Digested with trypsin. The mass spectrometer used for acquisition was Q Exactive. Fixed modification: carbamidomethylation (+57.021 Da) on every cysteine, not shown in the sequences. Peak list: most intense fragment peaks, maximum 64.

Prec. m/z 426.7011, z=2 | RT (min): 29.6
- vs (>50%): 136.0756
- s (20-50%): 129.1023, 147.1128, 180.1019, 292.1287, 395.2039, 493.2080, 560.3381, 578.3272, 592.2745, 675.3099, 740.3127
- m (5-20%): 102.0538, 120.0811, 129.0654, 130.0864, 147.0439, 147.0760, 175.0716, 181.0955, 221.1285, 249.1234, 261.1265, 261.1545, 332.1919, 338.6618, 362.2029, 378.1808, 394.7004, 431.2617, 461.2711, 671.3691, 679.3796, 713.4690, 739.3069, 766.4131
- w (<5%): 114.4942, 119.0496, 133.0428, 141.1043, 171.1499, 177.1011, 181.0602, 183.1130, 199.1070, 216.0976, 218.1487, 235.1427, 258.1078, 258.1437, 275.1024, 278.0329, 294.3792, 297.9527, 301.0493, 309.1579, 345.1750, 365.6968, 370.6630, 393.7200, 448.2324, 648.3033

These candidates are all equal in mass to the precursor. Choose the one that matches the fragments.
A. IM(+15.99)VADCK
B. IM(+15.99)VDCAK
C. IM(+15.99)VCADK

Result: B, IM(+15.99)VDCAK. Matched b and y ions: 5 for A, 7 for B and 5 for C.

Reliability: confident, 99%
Assignments: 129.1023 is y1-H2O | 130.0864 is y1-NH3 | 133.0428 is imm(C(cam)) | 147.1128 is y1 | 218.1487 is y2 | 261.1265 is b2 | 378.1808 is y3 | 394.7004 is precursor-CH4SO²⁺ | 493.2080 is y4 | 592.2745 is y5 | 675.3099 is y6-CH4SO | 739.3069 is y6